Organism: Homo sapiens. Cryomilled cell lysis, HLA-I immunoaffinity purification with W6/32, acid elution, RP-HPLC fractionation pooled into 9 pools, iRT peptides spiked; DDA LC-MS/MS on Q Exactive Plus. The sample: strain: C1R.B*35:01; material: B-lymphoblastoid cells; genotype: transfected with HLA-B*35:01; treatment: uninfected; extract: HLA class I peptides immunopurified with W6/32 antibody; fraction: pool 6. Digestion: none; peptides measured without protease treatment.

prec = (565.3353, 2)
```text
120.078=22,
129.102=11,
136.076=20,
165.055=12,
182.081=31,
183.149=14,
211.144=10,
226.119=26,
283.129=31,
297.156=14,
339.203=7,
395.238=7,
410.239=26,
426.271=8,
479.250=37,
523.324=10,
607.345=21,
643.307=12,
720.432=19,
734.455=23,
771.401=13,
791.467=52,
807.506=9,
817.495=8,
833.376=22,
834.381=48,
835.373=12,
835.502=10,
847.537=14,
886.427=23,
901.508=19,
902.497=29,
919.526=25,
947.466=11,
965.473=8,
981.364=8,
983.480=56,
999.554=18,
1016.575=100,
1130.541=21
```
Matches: {"LPQAIKPVTY": "secure"}
Modifications: none; Elemental formula: C54H88N12O14; Matched intensity: 61%; Cleavages seen: 8 of 9; Precursor neutral mass: 1128.656 Da
Identified fragments:
```text
120.078=22 (none),
129.102=11 (none),
136.076=20 (Y immonium),
165.055=12 (none),
182.081=31 (y1),
183.149=14 (a2),
211.144=10 (b2),
226.119=26 (internal PQ),
283.129=31 (y2),
297.156=14 (internal PQA),
339.203=7 (b3),
395.238=7 (none),
410.239=26 (b4),
426.271=8 (internal KPVT),
479.250=37 (y4),
523.324=10 (b5),
607.345=21 (y5),
643.307=12 (none),
720.432=19 (y6),
734.455=23 (none),
771.401=13 (none),
791.467=52 (y7),
807.506=9 (none),
817.495=8 (none),
833.376=22 (none),
834.381=48 (none),
835.373=12 (none),
835.502=10 (none),
847.537=14 (b8),
886.427=23 (none),
901.508=19 (y8-H2O),
902.497=29 (y8-NH3),
919.526=25 (y8),
947.466=11 (none),
965.473=8 (none),
981.364=8 (none),
983.480=56 (none),
999.554=18 (y9-NH3),
1016.575=100 (y9),
1130.541=21 (none)
```